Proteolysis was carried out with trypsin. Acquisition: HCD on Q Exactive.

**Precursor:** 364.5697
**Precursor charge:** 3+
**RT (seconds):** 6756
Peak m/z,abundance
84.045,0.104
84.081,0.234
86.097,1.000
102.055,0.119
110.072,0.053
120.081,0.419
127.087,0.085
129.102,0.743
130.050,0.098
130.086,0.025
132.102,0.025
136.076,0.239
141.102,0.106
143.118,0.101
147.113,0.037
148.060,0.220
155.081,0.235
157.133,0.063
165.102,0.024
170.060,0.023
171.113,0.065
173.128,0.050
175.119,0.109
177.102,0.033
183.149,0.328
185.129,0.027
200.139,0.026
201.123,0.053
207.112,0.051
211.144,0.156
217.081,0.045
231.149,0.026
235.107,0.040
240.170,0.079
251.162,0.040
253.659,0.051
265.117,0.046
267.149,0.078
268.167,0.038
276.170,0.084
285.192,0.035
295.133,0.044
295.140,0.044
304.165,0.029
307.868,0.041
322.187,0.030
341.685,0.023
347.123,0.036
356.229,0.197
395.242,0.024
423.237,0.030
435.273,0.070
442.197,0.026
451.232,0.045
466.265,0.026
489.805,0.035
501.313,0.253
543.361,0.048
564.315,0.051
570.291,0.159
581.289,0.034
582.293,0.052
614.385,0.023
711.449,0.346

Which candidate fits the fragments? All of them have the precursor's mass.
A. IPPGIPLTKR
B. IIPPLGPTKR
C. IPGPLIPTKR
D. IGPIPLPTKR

D fits best. Matches (b and y ions) = 3 for A, 4 for B, 6 for C and 8 for D.

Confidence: secure, 98%
Explained peaks:
immonium L/I	86.097
y6	711.449
y4	501.313
immonium K-NH3	84.081
y6^2+	356.229
y1	175.119
a2	143.118
a3	240.170
b2	171.113
y8^3+	307.868
y4^2+	251.162
b3	268.167
y9^2+	489.805